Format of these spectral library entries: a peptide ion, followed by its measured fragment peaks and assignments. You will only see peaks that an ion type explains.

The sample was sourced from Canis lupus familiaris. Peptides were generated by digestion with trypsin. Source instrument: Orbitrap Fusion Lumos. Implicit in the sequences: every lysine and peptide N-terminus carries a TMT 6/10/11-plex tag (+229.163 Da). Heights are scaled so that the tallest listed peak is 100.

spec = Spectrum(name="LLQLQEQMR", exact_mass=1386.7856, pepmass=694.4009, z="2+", Mz=np.array([101.071,158.092,175.118,230.170,242.149,289.132,315.259,343.254,355.232,434.218,456.338,584.396,685.891,691.317,697.479,804.407,825.540,932.461,954.580,1045.544]), rel_int=np.array([4,9,28,100,14,13,31,57,8,17,21,42,17,8,21,12,21,18,21,43]), ion=["immonium Q","y1-NH3","y1","tag ion","internal-LQ","y2-NH3","a1","b1","internal-LQL","y3","b2","b3","parent-NH3^2+","y5","b4","y6","b5","y7","b6","y8"])
Confidence: 0.99

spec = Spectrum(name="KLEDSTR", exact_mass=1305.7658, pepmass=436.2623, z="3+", Mz=np.array([158.092,175.118,189.087,230.169,259.139,276.165,294.217,345.188,350.759,363.197,415.280,461.200,463.788,478.223,507.302,516.309,557.829,607.265,720.349,944.579]), rel_int=np.array([17,46,4,63,10,6,12,5,11,77,18,5,5,16,12,25,5,6,18,100]), ion=["y1-NH3","y1","internal-ST","tag ion","y2-NH3","y2","b1^2+","y3-H2O","b2^2+","y3","b3^2+","y4-NH3","b4-H2O^2+","y4","b5-H2O^2+","b5^2+","b6-H2O^2+","y5","y6","b4"])
Confidence: 0.99

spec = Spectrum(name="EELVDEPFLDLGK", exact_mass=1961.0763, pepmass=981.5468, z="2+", Mz=np.array([230.170,331.218,359.213,433.296,488.256,546.381,601.340,661.411,700.407,815.435,944.478,1018.613,1147.652,1262.682,1416.711]), rel_int=np.array([59,17,14,21,66,48,41,22,32,100,35,56,19,21,17]), ion=["tag ion","a1","b1","y2","b2","y3","b3","y4","b4","b5","b6","y7","y8","y9","b10"])
Confidence: 0.99

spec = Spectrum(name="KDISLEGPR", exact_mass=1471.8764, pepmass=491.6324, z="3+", Mz=np.array([112.087,158.092,175.118,201.123,230.170,255.145,272.171,294.218,312.166,329.193,441.209,458.235,571.322,702.454,771.436,815.538,874.575,886.464,902.571,987.660,1015.656,1116.704,1144.697,1201.719]), rel_int=np.array([4,8,22,4,38,21,7,6,23,64,4,5,7,100,42,20,12,16,52,29,28,20,51,39]), ion=["immonium R-NH3","y1-NH3","y1","internal-IS","tag ion","y2-NH3","y2","b1^2+","y3-NH3","y3","y4-NH3","y4","y5","b2","y7","b3","a4","y8","b4","a5","b5","a6","b6","b7"])
Confidence: 0.99